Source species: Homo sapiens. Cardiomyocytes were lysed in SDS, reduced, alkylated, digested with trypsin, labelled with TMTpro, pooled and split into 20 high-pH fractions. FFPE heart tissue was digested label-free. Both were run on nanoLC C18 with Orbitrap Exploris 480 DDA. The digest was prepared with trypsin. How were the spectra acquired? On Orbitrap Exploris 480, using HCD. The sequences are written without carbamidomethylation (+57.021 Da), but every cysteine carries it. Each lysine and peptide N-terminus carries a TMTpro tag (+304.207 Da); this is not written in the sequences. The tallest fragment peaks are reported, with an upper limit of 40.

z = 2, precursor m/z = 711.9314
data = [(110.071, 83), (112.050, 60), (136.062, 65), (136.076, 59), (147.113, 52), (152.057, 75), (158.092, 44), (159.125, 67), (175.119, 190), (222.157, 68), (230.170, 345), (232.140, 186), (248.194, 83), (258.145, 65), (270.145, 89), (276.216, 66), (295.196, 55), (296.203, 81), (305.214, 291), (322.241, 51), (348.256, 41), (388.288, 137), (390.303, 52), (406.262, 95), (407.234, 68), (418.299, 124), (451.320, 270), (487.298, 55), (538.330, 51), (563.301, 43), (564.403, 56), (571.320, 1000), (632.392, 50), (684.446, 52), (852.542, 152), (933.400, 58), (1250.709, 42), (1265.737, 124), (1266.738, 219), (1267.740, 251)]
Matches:
1) KDPLEGR: moderate
Matched peaks: y1-NH3 158.092; y1 175.119; y2 232.140; intact tag 305.214; y5 571.320; b2 852.542